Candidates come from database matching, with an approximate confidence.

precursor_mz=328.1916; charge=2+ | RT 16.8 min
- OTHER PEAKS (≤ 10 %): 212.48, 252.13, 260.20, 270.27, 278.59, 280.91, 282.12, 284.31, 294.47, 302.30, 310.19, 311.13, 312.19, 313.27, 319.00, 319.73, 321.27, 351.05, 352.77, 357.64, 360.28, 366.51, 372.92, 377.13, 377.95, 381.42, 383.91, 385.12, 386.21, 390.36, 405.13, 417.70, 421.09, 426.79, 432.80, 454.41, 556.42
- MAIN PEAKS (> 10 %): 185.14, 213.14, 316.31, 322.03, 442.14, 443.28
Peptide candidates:
1. VLGGSGR(+10.01) (very likely, 95%)
Chemical formula: C20[13C]6H48N6[15N]4O9 | Calculated monoisotopic mass: 654.3688 Da | Error: -0.3 ppm | Matched intensity: 65% | Protein match: Large ribosomal subunit protein uL14 (rplN, A6QJ82) | Species: Staphylococcus aureus
Labelled peaks: {"185.14": "y1", "443.28": "y5", "556.42": "y6", "213.14": "b2", "310.19": "b4-NH3", "319.00": "p-H2O^2+"}

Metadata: The sample analysed here came from Staphylococcus aureus subsp. aureus str. Newman. Digestion enzyme: trypsin. Precursor fragmentation: CID. Fragment masses are of low resolution, good to about 0.5 m/z.